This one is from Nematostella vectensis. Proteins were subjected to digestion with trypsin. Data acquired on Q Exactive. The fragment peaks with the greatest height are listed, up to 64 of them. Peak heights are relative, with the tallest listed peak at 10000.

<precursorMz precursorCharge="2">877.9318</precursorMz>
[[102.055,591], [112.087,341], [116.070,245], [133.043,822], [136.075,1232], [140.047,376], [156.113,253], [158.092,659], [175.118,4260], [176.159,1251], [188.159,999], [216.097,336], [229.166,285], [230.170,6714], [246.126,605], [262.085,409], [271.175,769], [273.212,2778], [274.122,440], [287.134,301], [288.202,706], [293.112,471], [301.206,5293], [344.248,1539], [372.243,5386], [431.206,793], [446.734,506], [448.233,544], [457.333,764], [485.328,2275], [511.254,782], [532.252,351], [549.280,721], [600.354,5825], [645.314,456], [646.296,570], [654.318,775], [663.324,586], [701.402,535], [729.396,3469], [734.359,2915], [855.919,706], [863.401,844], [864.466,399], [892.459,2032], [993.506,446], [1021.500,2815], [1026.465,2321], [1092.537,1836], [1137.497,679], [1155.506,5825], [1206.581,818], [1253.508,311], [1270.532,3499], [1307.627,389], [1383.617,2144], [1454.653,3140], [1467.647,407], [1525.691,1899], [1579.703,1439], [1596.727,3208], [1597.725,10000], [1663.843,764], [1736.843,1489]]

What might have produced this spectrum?
(+229.16)-AAIDEYEANTC(+57.02)IR, almost certain

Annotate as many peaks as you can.
175.12: y1
288.20: y2
448.23: y3
549.28: y4
663.32: y5
734.36: y6
863.40: y7
1026.47: y8
1155.51: y9
1270.53: y10
1383.62: y11
1454.65: y12
301.21: b1
372.24: b2
485.33: b3
600.35: b4
729.40: b5
892.46: b6
1021.50: b7
1092.54: b8
1206.58: b9
1307.63: b10
1467.65: b11
158.09: y1-17
271.18: y2-17
431.21: y3-17
532.25: y4-17
645.31: y5-18
646.30: y5-17
1137.50: y9-18
1253.51: y10-17
273.21: a1
344.25: a2
457.33: a3
701.40: a5
864.47: a6
993.51: a7
216.10: int NT
246.13: int C(+57.02)I-28
262.09: int TC(+57.02)
274.12: int C(+57.02)I
287.13: int ANT
293.11: int EY
102.06: immonium E
112.09: immonium R-17
133.04: immonium C(cam)
136.08: immonium Y
230.17: intact tag

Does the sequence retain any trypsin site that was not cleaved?
Missed cleavages: none.